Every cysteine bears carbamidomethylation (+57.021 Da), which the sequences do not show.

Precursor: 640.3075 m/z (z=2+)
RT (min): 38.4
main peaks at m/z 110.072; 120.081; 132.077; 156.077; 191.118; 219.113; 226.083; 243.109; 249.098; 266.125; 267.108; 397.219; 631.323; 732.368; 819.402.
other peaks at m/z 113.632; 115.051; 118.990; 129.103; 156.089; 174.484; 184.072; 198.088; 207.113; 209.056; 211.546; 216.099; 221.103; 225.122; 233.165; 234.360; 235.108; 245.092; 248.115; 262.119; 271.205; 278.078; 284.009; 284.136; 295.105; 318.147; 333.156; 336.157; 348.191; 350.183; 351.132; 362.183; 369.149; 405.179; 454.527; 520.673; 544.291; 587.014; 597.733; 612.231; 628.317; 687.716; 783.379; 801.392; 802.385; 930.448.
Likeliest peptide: AFNQSTSFLQH 0.99
Explained intensity: 74% | Bonds covered: 9 of 10 | From protein: Zinc finger protein 454 (ZNF454, Q8N9F8) | Order not shown by the fragments: A1-F2
Assigned peaks: 120.081 immonium F | 191.118 a2 | 156.077 y1 | 243.109 NQ internal | 110.072 immonium H | 267.108 y2-NH3 | 819.402 y7 | 219.113 b2 | 397.219 y3 | 631.323 y5 | 732.368 y6 | 266.125 y2-H2O | 284.136 y2 | 262.119 FN internal | 544.291 y4 | 333.156 b3 | 318.147 TSF-H2O internal | 801.392 y7-H2O | 336.157 TSF internal | 348.191 SFL internal | 198.088 QS-H2O internal | 207.113 SF-CO internal | 235.108 SF internal | 216.099 QS internal

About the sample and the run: Species: Homo sapiens. Acquired with HCD fragmentation.